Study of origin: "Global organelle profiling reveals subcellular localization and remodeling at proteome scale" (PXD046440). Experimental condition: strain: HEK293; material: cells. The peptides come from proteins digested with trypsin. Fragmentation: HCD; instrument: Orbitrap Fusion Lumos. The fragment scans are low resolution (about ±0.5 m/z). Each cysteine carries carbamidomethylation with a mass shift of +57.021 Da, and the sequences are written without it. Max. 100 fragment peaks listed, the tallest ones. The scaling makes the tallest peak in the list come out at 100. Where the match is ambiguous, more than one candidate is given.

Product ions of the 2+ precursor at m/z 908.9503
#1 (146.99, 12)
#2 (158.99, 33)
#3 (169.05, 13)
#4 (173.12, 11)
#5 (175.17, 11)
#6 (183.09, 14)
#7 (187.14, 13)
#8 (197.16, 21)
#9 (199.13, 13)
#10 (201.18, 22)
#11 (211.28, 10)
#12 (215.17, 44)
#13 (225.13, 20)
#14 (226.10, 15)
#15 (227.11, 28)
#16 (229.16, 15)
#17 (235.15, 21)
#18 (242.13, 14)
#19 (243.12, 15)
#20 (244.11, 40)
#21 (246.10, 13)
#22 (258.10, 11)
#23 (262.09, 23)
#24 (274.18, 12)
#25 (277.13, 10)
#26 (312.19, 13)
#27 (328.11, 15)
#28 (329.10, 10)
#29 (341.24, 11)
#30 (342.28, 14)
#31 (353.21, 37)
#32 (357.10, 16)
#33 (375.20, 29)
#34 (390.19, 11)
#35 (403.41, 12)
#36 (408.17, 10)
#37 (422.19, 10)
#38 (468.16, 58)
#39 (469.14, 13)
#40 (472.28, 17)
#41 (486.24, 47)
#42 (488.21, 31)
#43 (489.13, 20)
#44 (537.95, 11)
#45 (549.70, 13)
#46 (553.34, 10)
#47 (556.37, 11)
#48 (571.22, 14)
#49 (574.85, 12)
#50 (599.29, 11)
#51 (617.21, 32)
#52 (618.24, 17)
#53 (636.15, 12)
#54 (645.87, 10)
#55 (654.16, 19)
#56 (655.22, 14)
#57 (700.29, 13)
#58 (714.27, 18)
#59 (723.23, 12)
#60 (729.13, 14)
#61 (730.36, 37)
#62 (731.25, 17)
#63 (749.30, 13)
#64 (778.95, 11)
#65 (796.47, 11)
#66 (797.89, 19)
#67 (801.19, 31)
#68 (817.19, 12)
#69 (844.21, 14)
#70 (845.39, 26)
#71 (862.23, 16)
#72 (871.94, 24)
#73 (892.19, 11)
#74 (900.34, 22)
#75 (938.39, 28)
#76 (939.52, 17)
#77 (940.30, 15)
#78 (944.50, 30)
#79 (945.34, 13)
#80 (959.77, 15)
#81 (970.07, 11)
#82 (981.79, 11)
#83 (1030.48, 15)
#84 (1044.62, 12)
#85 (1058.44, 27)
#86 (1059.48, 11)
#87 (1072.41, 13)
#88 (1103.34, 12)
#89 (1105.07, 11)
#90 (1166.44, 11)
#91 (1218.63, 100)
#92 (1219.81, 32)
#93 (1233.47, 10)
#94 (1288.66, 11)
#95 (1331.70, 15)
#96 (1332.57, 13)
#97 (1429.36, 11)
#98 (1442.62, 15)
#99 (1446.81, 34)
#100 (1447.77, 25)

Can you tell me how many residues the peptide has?
Residue count: 15.

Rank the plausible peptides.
{"ELQDICNDVLELLDK": "almost certain, 99%"}

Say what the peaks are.
ion	m/z
y1+	146.99
a2+	215.17
b2-H2O+	225.13
b2+	243.12
y2-H2O+	244.11
y2+	262.09
b3-H2O+	353.21
y3+	375.20
b4-H2O+	468.16
b4+	486.24
y4+	488.21
a5+	571.22
b5+	599.29
y5+	617.21
y5+ M+1	618.24
y6+	730.36
y8+	944.50
y8+ M+1	945.34
y9+	1058.44
y9+ M+1	1059.48
y10+	1218.63
y10+ M+1	1219.81
y11+	1331.70
y11+ M+1	1332.57
b12+	1442.62
y12+	1446.81
y12+ M+1	1447.77